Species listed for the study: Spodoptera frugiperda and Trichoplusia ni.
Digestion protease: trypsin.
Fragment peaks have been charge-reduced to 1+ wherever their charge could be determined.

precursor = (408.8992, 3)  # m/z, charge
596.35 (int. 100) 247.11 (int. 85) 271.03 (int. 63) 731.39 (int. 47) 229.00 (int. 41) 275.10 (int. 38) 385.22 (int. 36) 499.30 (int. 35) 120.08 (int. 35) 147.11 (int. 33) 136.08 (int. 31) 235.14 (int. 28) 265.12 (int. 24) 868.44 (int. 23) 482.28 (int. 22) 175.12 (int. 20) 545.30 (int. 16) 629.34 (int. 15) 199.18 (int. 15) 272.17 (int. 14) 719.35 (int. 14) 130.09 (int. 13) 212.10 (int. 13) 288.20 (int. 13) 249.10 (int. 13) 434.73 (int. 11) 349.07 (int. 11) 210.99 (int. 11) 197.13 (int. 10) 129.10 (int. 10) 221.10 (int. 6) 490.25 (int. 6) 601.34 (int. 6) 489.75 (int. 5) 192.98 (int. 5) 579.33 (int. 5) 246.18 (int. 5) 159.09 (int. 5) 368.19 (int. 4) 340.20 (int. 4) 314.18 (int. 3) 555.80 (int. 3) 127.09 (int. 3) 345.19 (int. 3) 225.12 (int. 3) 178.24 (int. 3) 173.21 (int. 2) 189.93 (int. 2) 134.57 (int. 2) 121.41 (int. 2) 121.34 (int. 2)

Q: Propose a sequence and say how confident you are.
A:
1. KGQAPFPNLPR - 99%

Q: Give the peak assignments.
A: 120.08: immonium F | 175.12: y1 | 272.17: y2 | 314.18: b3 | 368.19: b4-NH3 | 385.22: b4 | 482.28: b5 | 499.30: y4 | 579.33: y5-NH3 | 596.35: y5 | 601.34: a6 | 629.34: b6

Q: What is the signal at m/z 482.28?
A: Assignment for m/z 482.28: b5, i.e. the first 5 residues (KGQAP), charge 1+.

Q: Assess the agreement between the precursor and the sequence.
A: Referenced to the computed m/z of 408.8998, the error is -1.4 ppm.

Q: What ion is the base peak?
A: You are looking at y5 at m/z 596.35, which corresponds to the last 5 residues (PNLPR), charge 1+.